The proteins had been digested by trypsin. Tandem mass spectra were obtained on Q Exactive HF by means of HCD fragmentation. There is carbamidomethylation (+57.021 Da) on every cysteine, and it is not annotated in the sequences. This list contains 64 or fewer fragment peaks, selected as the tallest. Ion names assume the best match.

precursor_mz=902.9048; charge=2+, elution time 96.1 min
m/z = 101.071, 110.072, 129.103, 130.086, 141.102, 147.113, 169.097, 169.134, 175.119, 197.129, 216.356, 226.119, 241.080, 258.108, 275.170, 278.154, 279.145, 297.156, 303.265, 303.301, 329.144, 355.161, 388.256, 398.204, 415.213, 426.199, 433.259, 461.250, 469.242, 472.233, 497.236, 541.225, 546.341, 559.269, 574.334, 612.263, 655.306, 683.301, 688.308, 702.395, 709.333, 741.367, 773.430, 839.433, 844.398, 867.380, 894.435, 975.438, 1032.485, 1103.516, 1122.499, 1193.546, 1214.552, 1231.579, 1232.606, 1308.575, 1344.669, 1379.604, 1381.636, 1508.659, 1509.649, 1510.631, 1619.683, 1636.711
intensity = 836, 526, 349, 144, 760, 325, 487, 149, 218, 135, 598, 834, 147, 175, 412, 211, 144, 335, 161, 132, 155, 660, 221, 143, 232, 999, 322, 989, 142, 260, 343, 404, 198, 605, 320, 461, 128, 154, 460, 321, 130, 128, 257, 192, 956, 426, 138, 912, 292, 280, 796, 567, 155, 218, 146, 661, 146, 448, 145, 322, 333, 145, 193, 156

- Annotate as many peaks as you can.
  147.11  y1
278.15  y2
415.21  y3
472.23  y4
559.27  y5
688.31  y6
844.40  y8
975.44  y9
1122.50  y10
1193.55  y11
1308.58  y12
1379.60  y13
1508.66  y14
1636.71  y15
867.38  y16++
169.10  b2
297.16  b3
426.20  b4
497.24  b5
612.26  b6
683.30  b7
129.10  y1-H2O
130.09  y1-NH3
1619.68  y15-NH3
279.15  b3-H2O
1509.65  b15-H2O
1510.63  b15-NH3
141.10  a2
398.20  a4
469.24  a5
655.31  a7
226.12  internal PQ
258.11  internal QE
329.14  internal QEA
355.16  internal PQE
541.23  internal PQEAD
101.07  imm(Q)
110.07  imm(H)

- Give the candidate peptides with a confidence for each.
  APQEADAFMGVESGHMK 99%

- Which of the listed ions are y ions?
  y1, y2, y3, y4, y5, y6, y8, y9, y10, y11, y12, y13, y14, y15 and y16.

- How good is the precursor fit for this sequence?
  We calculate m/z 902.9033, so the error is +1.7 ppm.

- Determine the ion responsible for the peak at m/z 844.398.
  That peak, m/z 844.398, is y8: the last 8 residues (GVESGHMK), charge 1+.